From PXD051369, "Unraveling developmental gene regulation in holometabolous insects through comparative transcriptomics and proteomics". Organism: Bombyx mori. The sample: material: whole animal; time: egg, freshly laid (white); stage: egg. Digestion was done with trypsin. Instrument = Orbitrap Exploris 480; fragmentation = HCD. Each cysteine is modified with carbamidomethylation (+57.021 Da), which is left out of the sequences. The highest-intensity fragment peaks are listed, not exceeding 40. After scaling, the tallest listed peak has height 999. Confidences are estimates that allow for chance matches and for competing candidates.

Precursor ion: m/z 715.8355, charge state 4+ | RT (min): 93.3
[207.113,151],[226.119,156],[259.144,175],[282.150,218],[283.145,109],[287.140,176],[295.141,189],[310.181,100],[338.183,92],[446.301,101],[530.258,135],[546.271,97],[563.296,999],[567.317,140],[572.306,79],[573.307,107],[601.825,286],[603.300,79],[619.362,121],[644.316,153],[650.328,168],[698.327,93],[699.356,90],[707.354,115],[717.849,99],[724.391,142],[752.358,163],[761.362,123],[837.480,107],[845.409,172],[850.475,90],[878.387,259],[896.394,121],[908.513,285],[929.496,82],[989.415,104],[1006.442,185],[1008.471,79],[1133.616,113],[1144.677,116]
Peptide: AIVM[+15.9949]AHAPDHVEFSVSFQD[-18.0106]MSPQYR, doubtful, 25%; AIVM[+15.9949]AHAPDHVEFS[-18.0106]VSFQDMSPQYR, doubtful, 5%; AIVM[+15.9949]AHAPDHVEFSVS[-18.0106]FQDMSPQYR, doubtful, 5%
Measured neutral mass: 2859.313 Da
Peaks accounted for, assuming the first:
338.183 y2
563.296 y4
282.150 y4^2+
650.328 y5
878.387 y7
1006.442 y8
530.258 b10^2+
644.316 b12^2+
717.849 b13^2+
761.362 b14^2+
546.271 y4-NH3
989.415 y8-NH3
752.358 b14-H2O^2+
845.409 b16-H2O^2+
226.119 int(PQ)